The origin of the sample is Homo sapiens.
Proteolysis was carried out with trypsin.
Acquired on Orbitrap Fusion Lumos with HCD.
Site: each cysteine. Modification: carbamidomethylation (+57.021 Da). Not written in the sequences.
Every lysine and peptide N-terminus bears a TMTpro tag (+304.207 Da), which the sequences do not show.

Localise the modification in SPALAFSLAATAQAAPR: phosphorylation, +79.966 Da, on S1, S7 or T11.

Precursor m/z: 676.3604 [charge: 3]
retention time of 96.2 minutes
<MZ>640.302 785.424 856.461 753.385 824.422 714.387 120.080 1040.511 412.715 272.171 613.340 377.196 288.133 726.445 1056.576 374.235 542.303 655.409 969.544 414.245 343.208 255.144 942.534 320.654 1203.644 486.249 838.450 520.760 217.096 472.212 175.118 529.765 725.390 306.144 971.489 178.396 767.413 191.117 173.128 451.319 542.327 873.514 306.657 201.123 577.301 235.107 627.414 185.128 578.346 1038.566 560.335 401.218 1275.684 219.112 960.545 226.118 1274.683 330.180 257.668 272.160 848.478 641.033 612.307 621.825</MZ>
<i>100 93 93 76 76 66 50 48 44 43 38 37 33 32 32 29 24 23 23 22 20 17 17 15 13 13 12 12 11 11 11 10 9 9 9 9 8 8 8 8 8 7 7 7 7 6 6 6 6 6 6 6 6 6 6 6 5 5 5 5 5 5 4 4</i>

On the basis of b3 at 640.302, b4 at 753.385 and b5 at 824.422, the site that fits is S1, not S7. The observation of b3 at 640.302, y8 at 785.424 and y9 at 856.461 is consistent with S1 and inconsistent with T11. S(+79.97)PALAFSLAATAQAAPR, with S1 as the site.

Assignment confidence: very high
Matched peaks:
* 175.118 = y1
* 272.171 = y2
* 343.208 = y3
* 414.245 = y4
* 542.303 = y5
* 613.340 = y6
* 714.387 = y7
* 785.424 = y8
* 856.461 = y9
* 969.544 = y10
* 1056.576 = y11
* 1203.644 = y12
* 1274.683 = y13
* 472.212 = b1
* 640.302 = b3
* 753.385 = b4
* 824.422 = b5
* 971.489 = b6
* 255.144 = y2-NH3
* 767.413 = y8-H2O
* 838.450 = y9-H2O
* 1038.566 = y11-H2O
* 542.327 = b3-H3PO4
* 655.409 = b4-H3PO4
* 726.445 = b5-H3PO4
* 873.514 = b6-H3PO4
* 960.545 = b7-H3PO4
* 1040.511 = b7-H2O
* 612.307 = a3
* 725.390 = a4
* 173.128 = int(SL-CO)
* 185.128 = int(AL)
* 191.117 = int(AF-CO)
* 201.123 = int(SL)
* 217.096 = int(FS-H2O)
* 219.112 = int(AF)
* 235.107 = int(FS)
* 272.160 = int(SLA)
* 288.133 = int(AFS-H2O)
* 306.144 = int(AFS)
* 120.080 = Imm-F
* 1275.684 = y13 isotope